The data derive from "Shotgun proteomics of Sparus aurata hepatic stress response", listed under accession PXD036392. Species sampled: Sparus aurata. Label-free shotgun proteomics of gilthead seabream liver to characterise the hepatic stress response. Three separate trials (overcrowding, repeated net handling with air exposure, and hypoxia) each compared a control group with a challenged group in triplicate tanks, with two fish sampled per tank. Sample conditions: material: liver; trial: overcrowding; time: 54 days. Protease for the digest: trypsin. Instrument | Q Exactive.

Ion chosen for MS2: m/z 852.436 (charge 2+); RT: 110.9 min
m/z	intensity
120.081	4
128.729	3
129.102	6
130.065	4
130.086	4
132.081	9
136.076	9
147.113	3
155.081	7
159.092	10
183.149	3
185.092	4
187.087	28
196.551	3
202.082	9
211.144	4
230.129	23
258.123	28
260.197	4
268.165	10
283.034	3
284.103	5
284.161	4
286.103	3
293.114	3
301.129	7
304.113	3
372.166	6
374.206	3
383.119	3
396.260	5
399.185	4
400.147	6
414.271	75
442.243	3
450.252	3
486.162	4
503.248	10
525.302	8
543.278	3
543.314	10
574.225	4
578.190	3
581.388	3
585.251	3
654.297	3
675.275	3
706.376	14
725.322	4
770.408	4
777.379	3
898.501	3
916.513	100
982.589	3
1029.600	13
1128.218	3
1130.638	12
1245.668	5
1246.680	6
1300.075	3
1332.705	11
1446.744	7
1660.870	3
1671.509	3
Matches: {"AWNSDTLPIYEPGLK": "secure, 99%"}
Molecular formula: C79H118N18O24
Monoisotopic mass: 1702.8566 Da
Backbone bonds with an ion: 11 of 14
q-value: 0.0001
Observed mass: 1702.857 Da
Residues the ladder does not order: A1-W2, P8-I9, P12-G13
Annotation: y1-H2O 129.102, y1-NH3 130.086, imm. Y 136.076, y1 147.113, internal PG 155.081, imm. W 159.092, internal LP-CO 183.149, internal NS 202.082, internal LP 211.144, a2 230.129, b2 258.123, y2 260.197, internal PGL 268.165, internal SDT-H2O 286.103, internal YE 293.114, internal WN 301.129, internal SDT 304.113, b3 372.166, internal PIY 374.206, y4-H2O 396.260, y4 414.271, internal PIYE 503.248, y5-H2O 525.302, y5 543.314, b5 574.225, b6 675.275, y6 706.376, y8-H2O 898.501, y8 916.513, y9 1029.600, y10 1130.638, y11 1245.668, y11 isotope 1246.680, y12 1332.705, y13 1446.744